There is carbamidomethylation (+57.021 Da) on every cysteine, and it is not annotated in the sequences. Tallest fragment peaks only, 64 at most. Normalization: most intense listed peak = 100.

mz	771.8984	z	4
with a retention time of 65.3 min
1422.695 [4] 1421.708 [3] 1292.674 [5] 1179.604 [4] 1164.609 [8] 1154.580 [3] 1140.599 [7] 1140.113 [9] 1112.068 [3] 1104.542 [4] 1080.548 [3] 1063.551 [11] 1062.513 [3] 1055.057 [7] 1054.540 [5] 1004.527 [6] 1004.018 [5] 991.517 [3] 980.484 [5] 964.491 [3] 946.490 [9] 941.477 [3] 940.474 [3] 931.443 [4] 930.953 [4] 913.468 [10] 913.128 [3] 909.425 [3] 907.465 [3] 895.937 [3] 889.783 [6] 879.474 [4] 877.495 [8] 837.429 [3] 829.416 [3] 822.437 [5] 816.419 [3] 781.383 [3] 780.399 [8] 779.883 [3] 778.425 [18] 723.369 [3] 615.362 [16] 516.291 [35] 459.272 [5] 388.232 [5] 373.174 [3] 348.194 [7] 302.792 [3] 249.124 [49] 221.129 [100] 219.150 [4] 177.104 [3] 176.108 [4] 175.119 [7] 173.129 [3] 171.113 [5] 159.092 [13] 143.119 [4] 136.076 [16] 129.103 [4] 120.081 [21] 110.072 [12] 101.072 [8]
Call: TFVASDWGLTHLVVHEQTGEVYVGAVNR [0.99]
PTMs: none | Chemical formula: C139H210N38O42 | Calculated monoisotopic mass: 3083.5465 Da | Precursor error: +5.8 ppm | Matched intensity: 72% | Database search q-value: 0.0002 | Precursor neutral mass: 3083.564 Da | Residues the ladder does not order: T1-F2, A4-L9, H11-V13, G19-E20, V26-N27
Matched peaks: {"Q immonium": 101.072, "H immonium": 110.072, "F immonium": 120.081, "Y immonium": 136.076, "VA-CO internal": 143.119, "W immonium": 159.092, "VA internal": 171.113, "y(1)": 175.119, "a(2)": 221.129, "b(2)": 249.124, "b(3)": 348.194, "VASD internal": 373.174, "y(3)": 388.232, "y(4)": 459.272, "y(5)": 516.291, "y(6)": 615.362, "y(7)": 778.425, "y(14) 2+": 779.883, "y(15) 2+": 829.416, "y(8)": 877.495, "y(25) 3+": 913.128, "y(18) 2+": 1004.018, "y(18) 2+ 13C": 1004.527, "y(19) 2+": 1054.540, "y(10)": 1063.551, "b(20) 2+": 1104.542, "y(11)": 1164.609, "y(12)": 1292.674, "y(13)": 1421.708}

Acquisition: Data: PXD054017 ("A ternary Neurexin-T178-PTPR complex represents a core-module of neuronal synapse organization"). Organisms in this study: Mus musculus and Rattus norvegicus. Cleavage enzyme: trypsin. Fragmented by HCD.